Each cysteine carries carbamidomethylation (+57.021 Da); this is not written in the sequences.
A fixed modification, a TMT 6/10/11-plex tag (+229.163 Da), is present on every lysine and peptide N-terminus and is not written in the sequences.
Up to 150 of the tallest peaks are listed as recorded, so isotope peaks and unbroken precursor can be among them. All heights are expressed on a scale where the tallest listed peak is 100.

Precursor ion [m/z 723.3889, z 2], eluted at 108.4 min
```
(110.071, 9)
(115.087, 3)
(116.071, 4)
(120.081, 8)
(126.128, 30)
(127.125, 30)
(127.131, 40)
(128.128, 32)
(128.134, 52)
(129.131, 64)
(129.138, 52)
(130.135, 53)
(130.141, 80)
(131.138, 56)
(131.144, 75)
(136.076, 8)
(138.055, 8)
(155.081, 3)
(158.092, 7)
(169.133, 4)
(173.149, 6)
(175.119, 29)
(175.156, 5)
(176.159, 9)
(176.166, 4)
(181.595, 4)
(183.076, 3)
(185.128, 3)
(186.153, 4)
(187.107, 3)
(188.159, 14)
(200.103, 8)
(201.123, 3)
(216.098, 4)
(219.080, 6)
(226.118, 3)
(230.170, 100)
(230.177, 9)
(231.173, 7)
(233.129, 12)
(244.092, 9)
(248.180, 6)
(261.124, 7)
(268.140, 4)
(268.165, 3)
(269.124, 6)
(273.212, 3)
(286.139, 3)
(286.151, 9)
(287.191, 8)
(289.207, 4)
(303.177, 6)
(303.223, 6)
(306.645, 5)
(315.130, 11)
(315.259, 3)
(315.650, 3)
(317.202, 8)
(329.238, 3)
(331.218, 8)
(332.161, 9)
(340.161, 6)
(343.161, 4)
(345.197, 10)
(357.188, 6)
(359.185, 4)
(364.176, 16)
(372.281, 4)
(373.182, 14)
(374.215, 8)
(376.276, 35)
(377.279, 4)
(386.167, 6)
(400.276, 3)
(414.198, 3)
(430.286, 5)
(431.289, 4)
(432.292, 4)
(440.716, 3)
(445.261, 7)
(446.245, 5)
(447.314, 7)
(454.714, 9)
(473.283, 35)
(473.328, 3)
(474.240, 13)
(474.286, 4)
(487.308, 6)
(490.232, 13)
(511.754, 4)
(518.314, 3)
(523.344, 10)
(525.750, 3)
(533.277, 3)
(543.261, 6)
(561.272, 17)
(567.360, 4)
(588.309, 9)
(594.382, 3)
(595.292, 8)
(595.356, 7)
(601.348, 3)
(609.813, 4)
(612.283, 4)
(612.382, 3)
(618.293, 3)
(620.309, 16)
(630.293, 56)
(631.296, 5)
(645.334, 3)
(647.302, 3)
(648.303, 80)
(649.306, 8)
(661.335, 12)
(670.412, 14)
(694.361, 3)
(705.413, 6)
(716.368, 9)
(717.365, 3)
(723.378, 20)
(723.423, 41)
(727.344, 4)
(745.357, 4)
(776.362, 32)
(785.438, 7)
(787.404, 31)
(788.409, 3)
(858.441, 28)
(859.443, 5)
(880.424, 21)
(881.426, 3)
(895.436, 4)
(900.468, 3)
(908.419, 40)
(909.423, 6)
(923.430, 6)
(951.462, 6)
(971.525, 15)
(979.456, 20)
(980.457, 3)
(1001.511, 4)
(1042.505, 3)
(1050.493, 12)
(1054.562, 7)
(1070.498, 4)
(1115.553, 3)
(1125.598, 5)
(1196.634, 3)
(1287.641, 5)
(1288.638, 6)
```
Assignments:
imm(F) 120.081
reporter 126.128
reporter 127.125
reporter 127.131
reporter 128.128
reporter 128.134
reporter 129.131
reporter 129.138
reporter 130.135
reporter 130.141
reporter 131.138
reporter 131.144
cleaved tag 230.170
cleaved tag 13C 231.173
a1 303.223
b1 331.218
y1 376.276
y1 13C 377.279
b2 445.261
a3 518.314
y2 523.344
b4 661.335
y3 670.412
b5 776.362
y4 785.438
a6 895.436
y5 900.468
b6 923.430
y6 1001.511
a7 1042.505
b7 1070.498
y7 1115.553
Likeliest peptide: TNTDDFFK
Assignment confidence: 90%
Monoisotopic mass: 1444.7604 Da; Bond coverage: 7 of 7; Order not shown by the fragments: none
Probable co-eluting peptide: DESSPYAAM[+15.9949]LAAQDVAQR (3+), giving y1 175.119, y2 303.177, y3 374.215, y4 473.283, b2 474.240, b3 561.272, y5 588.309, b4 648.303, y6 716.368, b5 745.357, y7 787.404, y8 858.441, b6 908.419, y9 971.525, b7 979.456, b8 1050.493

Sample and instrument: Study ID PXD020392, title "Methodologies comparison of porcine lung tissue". Sample organism: Sus scrofa domesticus. Recorded for this sample: material: lung tissue; tmt mix: control and hydrogen sulfide inhalation lung samples; fraction: fraction 4. Protease: trypsin. The peptide ions were fragmented by HCD; the mass spectrometer was Orbitrap Fusion Lumos.